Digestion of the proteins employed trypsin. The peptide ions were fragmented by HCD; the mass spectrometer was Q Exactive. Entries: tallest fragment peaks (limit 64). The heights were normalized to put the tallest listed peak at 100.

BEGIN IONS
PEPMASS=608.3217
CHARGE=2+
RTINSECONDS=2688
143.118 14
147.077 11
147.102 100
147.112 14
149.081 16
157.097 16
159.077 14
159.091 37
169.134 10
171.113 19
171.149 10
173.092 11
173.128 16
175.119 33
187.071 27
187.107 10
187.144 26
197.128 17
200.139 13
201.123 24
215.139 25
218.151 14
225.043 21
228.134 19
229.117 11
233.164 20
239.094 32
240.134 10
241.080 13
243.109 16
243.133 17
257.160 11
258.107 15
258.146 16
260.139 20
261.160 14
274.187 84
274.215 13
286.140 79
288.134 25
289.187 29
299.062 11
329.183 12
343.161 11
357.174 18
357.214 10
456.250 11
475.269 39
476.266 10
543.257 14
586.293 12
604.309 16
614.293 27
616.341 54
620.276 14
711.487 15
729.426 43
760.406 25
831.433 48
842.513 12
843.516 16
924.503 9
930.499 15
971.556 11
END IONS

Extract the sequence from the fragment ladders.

With m/z 608.3217 and charge 2+, the precursor has a neutral mass of 1214.629 Da.

In the y series, reading runs from the C-terminus and begins at water plus a proton (19.018):
y1 147.112: +128.094 = K
y2 218.151: +71.039 = A
y3 289.187: +71.036 = A
y4 475.269: +186.082 = W
y5 604.309: +129.040 = E
y ion 760.406: +156.097 = a gap consistent with R, or G + V
y ion 831.433: +71.027 = A
y ion 930.499: +99.066 = V
Gap from the last y ion to MH+: 285.14 = a gap consistent with E + R, or V + W

b series, N-terminal residue first, counted from a proton (1.007):
b ion 187.071: +186.064 = a gap consistent with W, or A + D, or E + G
b ion 286.140: +99.069 = V
b ion 456.250: +170.110 = a gap consistent with A + V, or G + L/I

The steps fix <186.064>VVA<156.097>EWAAK, where a mass stands for residues that they leave open.

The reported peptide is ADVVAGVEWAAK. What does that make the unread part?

AD accounts for the 186.064 gap (calc. 186.064).
GV accounts for the 156.097 gap (calc. 156.090).
Peptide mass: 1214.630 Da (calculated).

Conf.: 0.99
Ions assigned: y1 147.112, a2 159.077, imm(W) 159.091, b2 187.071, y2-H2O 200.139, y2-NH3 201.123, y2 218.151, internal VAG 228.134, a3 258.146, b3 286.140, y3 289.187, internal AGVE 357.174, b5 456.250, y4 475.269, y5-H2O 586.293, y5 604.309, y7 760.406, y8 831.433, y9 930.499